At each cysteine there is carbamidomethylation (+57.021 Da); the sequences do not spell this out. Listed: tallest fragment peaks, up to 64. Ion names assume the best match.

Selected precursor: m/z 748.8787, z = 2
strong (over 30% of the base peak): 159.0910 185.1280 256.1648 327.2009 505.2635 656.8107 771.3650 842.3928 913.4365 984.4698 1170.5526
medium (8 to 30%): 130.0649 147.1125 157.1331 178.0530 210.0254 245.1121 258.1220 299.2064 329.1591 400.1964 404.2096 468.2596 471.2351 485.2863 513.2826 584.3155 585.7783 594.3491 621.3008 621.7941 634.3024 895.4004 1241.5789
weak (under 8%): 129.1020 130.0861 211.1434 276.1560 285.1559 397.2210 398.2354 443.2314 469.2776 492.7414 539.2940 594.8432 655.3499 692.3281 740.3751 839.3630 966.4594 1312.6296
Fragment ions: [(984.4698, "y10"), (256.1648, "b3"), (185.1280, "b2"), (913.4365, "y9"), (1170.5526, "y11"), (842.3928, "y8"), (771.3650, "y7"), (327.2009, "b4"), (505.2635, "y5"), (159.0910, "imm(W)"), (656.8107, "y13++"), (585.7783, "y11++"), (299.2064, "a4"), (485.2863, "a5"), (147.1125, "y1"), (400.1964, "int(AAAW)"), (157.1331, "a2"), (584.3155, "b6"), (329.1591, "int(AAW)"), (634.3024, "y6"), (621.3008, "y12++"), (513.2826, "b5"), (1241.5789, "y12"), (258.1220, "int(AW)"), (404.2096, "y4"), (129.1020, "y1-H2O"), (692.3281, "y14++"), (492.7414, "y10++"), (740.3751, "prec-NH3++"), (1312.6296, "y13"), (966.4594, "y10-H2O"), (655.3499, "b7"), (276.1560, "y2"), (130.0861, "y1-NH3")]
Putative peptide: LAAAWAAAHETGAEK (99%)
Mods: none
Formula: C66H101N19O21
Calculated monoisotopic mass: 1495.7419 Da
Error: +0.6 ppm
Cleavages seen: 13 of 14
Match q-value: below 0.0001
Protein match: Glucose-6-phosphate isomerase (RAM_14265, A0A9R0NVF2)
Organism: Amycolatopsis mediterranei
Observed mass: 1495.743 Da

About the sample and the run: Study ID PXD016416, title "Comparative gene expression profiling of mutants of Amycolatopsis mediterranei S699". The sample was sourced from Amycolatopsis mediterranei S699. Sample details: material: cells. Peptides were generated by digestion with trypsin. Recorded on Q Exactive.